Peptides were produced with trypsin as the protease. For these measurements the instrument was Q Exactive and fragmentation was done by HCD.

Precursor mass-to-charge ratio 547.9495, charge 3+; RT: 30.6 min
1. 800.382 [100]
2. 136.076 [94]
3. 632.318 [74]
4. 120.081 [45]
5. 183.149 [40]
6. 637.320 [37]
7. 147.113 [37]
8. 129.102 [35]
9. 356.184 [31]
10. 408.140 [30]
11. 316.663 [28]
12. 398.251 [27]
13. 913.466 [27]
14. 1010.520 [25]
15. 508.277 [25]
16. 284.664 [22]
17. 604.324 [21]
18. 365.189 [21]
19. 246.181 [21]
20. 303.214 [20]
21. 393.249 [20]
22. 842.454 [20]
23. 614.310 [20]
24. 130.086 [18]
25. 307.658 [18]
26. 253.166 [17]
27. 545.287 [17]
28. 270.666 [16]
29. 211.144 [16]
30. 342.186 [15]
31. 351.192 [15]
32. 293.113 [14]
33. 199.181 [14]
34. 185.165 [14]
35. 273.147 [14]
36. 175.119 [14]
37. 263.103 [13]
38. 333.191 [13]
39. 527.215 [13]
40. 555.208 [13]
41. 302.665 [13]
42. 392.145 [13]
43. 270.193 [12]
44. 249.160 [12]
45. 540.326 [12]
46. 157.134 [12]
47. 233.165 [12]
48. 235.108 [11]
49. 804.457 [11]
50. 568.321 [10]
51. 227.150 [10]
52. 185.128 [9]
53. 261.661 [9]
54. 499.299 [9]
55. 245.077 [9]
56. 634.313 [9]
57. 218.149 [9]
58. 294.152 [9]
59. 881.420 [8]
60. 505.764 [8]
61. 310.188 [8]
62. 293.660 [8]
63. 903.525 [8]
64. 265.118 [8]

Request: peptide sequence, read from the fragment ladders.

In neutral form, the 3+ precursor at m/z 547.9495 has a mass of 1640.827 Da.

y-ion ladder, read starting at the C-terminus, from H2O plus a proton (19.018):
y1 147.113: +128.095 = K
y2 246.181: +99.068 = V
y3 393.249: +147.068 = F
y4 508.277: +115.028 = D
y5 637.320: +129.043 = E
y6 800.382: +163.062 = Y
y7 913.466: +113.084 = L/I
y8 1010.520: +97.054 = P
Subtracting the last y ion from MH+: 631.31 = residues left unassigned

b series (read from the N-terminus; start 1.007, a proton):
b2 270.193: +269.186 = a gap that fits L/I + R (order open)
b3 398.251: +128.058 = Q
b4 545.287: +147.036 = M(+15.99)
b5 632.318: +87.031 = S
b7 842.454: +210.136 = a gap that fits L/I + P (order open)

So far the sequence reads [269.186]QM(+15.99)SPLYEDFVK, with masses in place of the unread parts. L = Leu or Ile.

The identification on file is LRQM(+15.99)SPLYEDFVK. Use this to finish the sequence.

LR weighs 269.185, for the gap of 269.186.
Total: 1640.823 Da calculated, 1640.827 Da from the precursor.

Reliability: almost certain
Labelled peaks: 120.08 (immonium F) | 129.10 (y1-H2O) | 130.09 (y1-NH3) | 136.08 (immonium Y) | 147.11 (y1) | 183.15 (int. PL-CO) | 211.14 (int. PL) | 235.11 (int. DF-CO) | 245.08 (int. ED) | 246.18 (y2) | 253.17 (b2-NH3) | 263.10 (int. DF) | 265.12 (int. YE-CO) | 270.19 (b2) | 273.15 (b4^2) | 293.11 (int. YE) | 307.66 (b5-H2O^2) | 316.66 (b5^2) | 356.18 (b6-H2O^2) | 365.19 (b6^2) | 392.15 (int. EDF) | 393.25 (y3) | 398.25 (b3) | 408.14 (int. YED) | 505.76 (y8^2) | 508.28 (y4) | 545.29 (b4) | 555.21 (int. YEDF) | 568.32 (b5-CH4SO) | 604.32 (a5) | 614.31 (b5-H2O) | 632.32 (b5) | 637.32 (y5) | 800.38 (y6) | 842.45 (b7) | 913.47 (y7) | 1010.52 (y8)